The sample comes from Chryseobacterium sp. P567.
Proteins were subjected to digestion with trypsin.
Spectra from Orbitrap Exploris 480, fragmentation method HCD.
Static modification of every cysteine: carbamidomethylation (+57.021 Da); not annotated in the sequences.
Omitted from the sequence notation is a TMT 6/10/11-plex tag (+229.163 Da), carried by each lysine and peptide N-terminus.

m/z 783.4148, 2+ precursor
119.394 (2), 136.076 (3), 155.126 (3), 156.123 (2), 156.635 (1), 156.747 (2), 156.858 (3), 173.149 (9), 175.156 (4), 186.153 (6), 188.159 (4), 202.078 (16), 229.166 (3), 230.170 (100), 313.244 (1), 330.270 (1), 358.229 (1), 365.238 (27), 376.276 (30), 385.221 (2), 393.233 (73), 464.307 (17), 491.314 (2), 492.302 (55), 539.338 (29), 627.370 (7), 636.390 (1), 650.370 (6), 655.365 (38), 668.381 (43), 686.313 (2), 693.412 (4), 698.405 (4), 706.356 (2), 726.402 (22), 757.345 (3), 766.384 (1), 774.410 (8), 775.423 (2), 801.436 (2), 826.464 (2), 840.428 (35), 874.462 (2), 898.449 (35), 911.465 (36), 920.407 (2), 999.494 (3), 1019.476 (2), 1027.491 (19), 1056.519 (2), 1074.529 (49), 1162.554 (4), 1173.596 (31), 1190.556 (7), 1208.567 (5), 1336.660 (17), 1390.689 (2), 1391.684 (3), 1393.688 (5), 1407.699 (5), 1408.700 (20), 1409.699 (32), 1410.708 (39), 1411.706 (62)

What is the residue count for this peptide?
It has 9 residues.

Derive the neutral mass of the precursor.
That works out to 1564.815 Da: (m/z − 1.00728) × 2.

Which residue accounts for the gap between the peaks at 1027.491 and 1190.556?
Measured gap 163.065 versus residue mass 163.063: a match to tyrosine (Y).

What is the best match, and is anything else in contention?
- YVYAGDEYK: 0.99

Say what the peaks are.
136.08 Y immonium, 230.17 whole tag, 365.24 a1, 376.28 y1, 393.23 b1, 464.31 a2, 492.30 b2, 539.34 y2, 627.37 a3, 650.37 y3-H2O, 655.37 b3, 668.38 y3, 698.41 a4, 726.40 b4, 766.38 y4-NH3, 774.41 p-H2O(2+), 840.43 y5, 898.45 b6, 911.47 y6, 999.49 a7, 1027.49 b7, 1056.52 y7-H2O, 1074.53 y7, 1162.55 a8, 1173.60 y8, 1190.56 b8

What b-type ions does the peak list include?
b1, b2, b3, b4, b6, b7 and b8.

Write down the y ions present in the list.
y1, y2, y3, y5, y6, y7 and y8.